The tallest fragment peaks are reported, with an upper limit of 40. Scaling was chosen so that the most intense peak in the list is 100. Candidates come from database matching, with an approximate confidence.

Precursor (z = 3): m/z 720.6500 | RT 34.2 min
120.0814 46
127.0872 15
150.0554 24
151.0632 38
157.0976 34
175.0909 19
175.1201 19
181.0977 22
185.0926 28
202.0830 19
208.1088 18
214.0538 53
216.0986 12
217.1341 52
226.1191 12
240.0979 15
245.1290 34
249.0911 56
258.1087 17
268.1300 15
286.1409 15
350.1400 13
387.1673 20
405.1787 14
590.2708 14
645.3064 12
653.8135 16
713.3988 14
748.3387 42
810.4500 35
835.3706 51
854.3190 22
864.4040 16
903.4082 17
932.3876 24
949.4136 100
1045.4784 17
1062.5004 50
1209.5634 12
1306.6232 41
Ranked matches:
1. TM(ox)TTNSSDPFLNSGTYHS(fo)R	good, 85%
2. something unlisted	speculative, 15%
Modified residues: oxidation on M2 and formylation on S18
Molecular formula: C89H134N26O35S
Calculated mass: 2158.9226 Da
Precursor mass error: +2.6 ppm
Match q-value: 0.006
Taxon: Homo sapiens
Peak labels:
- y1, 175.1201
- y4, 590.2708
- y6, 748.3387
- y7, 835.3706
- y8, 949.4136
- y9, 1062.5004
- y10, 1209.5634
- y11, 1306.6232
- y11(2+), 653.8135
- b2, 249.0911
- b3, 350.1400
- b8, 854.3190
- y8-17, 932.3876
- y9-17, 1045.4784
- y11-17(2+), 645.3064
- b2-64, 185.0926
- b3-64, 286.1409
- internal NS, 202.0830
- internal TN, 216.0986
- internal PF-28, 217.1341
- internal PF, 245.1290
- F immonium, 120.0814

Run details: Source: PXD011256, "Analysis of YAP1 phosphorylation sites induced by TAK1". Derived from Homo sapiens. For digestion, trypsin was used. Precursors were fragmented using HCD; instrument: LTQ Orbitrap Elite.